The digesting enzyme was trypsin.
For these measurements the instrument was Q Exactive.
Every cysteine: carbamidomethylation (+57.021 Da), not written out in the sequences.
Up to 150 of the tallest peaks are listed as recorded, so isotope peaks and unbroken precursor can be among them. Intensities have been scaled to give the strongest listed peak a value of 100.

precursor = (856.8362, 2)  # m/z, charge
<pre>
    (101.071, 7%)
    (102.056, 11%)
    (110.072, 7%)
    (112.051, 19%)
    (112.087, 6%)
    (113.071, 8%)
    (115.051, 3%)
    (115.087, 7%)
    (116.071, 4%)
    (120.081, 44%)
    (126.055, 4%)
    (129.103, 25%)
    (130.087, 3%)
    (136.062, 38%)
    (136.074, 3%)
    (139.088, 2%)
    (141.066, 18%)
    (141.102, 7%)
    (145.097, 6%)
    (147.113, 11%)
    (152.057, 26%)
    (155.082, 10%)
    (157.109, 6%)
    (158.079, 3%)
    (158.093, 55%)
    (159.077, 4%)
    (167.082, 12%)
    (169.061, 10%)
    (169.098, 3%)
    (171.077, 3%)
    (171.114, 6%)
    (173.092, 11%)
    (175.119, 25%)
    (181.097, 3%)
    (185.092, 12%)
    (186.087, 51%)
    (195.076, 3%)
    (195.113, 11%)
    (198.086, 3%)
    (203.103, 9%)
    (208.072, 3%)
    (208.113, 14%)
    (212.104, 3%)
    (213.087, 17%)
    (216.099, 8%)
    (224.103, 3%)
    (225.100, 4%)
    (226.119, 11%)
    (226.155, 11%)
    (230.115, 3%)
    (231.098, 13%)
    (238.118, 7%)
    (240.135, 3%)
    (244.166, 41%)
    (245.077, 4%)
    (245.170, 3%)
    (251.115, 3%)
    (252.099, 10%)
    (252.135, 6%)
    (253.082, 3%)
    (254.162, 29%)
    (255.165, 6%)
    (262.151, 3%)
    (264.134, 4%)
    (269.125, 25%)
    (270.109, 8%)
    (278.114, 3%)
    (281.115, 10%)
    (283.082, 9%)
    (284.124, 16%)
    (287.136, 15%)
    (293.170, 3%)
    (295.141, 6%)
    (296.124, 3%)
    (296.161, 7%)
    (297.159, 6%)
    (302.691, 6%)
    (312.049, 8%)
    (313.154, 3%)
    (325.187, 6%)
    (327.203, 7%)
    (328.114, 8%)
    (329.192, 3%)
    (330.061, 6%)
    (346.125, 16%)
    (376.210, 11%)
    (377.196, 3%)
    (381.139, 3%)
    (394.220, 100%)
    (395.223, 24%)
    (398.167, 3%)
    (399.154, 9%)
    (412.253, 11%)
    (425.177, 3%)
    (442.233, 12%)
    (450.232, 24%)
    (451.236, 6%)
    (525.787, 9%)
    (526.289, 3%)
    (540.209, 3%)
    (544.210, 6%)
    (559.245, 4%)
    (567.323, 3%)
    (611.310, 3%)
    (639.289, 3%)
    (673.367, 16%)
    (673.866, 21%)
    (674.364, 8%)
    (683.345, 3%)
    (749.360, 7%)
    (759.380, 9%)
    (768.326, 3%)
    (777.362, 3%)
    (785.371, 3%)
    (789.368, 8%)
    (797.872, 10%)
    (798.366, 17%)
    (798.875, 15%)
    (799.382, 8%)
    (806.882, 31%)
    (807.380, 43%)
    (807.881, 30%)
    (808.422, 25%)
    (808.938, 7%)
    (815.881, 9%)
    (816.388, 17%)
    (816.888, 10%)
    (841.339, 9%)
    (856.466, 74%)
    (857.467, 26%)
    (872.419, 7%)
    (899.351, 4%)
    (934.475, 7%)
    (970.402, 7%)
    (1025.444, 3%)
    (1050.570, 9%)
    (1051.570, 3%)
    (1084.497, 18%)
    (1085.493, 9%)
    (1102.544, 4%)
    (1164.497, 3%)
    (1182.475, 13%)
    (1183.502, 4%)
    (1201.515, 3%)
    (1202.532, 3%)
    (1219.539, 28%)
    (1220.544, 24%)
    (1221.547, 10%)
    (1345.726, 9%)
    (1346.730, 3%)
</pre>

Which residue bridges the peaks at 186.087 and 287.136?
For a gap of 101.049, the match is threonine (T), with residue mass 101.048.

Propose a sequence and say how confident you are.
#1 NATEDPDAMEVDT[Phospho]PK, 99%

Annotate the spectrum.
m/z 102.056: immonium E
m/z 129.103: y1-H2O+
m/z 130.087: y1-NH3+
m/z 147.113: y1+
m/z 158.093: a2+
m/z 169.061: b2-NH3+
m/z 186.087: b2+
m/z 226.155: y2-H2O+
m/z 244.166: y2+
m/z 245.170: y2+ iso1
m/z 269.125: b3-H2O+
m/z 270.109: b3-NH3+
m/z 284.124: internal PDA
m/z 287.136: b3+
m/z 327.203: y3-H3PO4+
m/z 328.114: internal DPD
m/z 346.125: internal TED
m/z 398.167: b4-H2O+
m/z 399.154: b4-NH3+
m/z 425.177: y3+
m/z 442.233: y4-H3PO4+
m/z 540.209: y4+
m/z 544.210: internal PDAME
m/z 768.326: y6+
m/z 872.419: y8-H3PO4+
m/z 899.351: y7+
m/z 970.402: y8+
m/z 1084.497: y10-H3PO4+
m/z 1085.493: y10-H3PO4+ iso1
m/z 1182.475: y10+

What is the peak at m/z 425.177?
m/z 425.177 is labelled y3+, which refers to the last 3 residues (TPK), charge 1+.

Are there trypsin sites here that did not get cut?
No missed sites.

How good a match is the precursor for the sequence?
The calculated m/z comes out at 856.8397, for an error of -4.1 ppm.

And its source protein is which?
Nucleolar GTP-binding protein 1 (NCU05289, Q7S908), residues 565 to 579.